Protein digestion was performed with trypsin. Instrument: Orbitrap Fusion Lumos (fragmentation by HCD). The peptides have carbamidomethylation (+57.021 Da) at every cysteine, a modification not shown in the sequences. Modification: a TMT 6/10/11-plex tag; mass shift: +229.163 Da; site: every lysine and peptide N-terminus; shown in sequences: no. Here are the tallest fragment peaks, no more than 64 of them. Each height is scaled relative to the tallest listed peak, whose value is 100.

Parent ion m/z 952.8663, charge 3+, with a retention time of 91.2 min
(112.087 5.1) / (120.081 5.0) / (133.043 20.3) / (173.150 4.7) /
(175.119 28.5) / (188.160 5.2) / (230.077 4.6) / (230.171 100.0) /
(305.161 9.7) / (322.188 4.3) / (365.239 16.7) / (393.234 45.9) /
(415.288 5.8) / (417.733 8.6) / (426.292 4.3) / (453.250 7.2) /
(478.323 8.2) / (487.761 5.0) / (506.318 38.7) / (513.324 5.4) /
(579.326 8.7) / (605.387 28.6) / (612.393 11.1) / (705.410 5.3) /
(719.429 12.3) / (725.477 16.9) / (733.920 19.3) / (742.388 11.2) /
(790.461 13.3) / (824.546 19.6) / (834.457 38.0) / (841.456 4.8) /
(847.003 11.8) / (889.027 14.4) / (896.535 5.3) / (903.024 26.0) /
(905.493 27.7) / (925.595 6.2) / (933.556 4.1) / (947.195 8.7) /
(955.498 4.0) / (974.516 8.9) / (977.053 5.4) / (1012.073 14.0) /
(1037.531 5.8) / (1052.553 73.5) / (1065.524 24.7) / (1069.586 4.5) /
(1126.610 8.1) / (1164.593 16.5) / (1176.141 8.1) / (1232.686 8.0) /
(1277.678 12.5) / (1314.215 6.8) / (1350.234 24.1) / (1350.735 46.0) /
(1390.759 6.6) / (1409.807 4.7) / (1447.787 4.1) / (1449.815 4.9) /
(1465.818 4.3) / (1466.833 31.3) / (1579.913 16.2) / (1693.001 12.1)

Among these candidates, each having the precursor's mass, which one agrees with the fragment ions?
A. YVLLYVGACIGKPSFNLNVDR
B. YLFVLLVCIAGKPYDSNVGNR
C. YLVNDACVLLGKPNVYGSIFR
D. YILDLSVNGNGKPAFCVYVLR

C

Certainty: 99%
Ion assignments: tag ion at 230.171 | y9 at 1052.553 | b1 at 393.234 | b2 at 506.318 | b5 at 834.457 | y11 at 1466.833 | b3 at 605.387 | y1 at 175.119 | b6 at 905.493 | b12 2+ at 903.024 | b7 at 1065.524 | C(cam) immonium at 133.043 | y11 2+ at 733.920 | a1 at 365.239 | b8 at 1164.593 | y12 at 1579.913 | y16 2+ at 1012.073 | y12 2+ at 790.461 | b9 at 1277.678 | b4 at 719.429 | y13 at 1693.001 | y13 2+ at 847.003 | y6 at 742.388 | y2-NH3 at 305.161 | y5 at 579.326 | parent-NH3 3+ at 947.195 | a2 at 478.323 | y18 2+ at 1126.610 | y19 2+ at 1176.141 | y20 2+ at 1232.686 | b10 at 1390.759 | a7 at 1037.531 | GK internal at 415.288 | y10 2+ at 705.410 | y14 2+ at 896.535 | R-NH3 immonium at 112.087 | F immonium at 120.081 | y11-NH3 at 1449.815 | y7 at 841.456 | y10 at 1409.807 | ND internal at 230.077 | y17 2+ at 1069.586 | y2 at 322.188 | b11 at 1447.787 | y8 at 955.498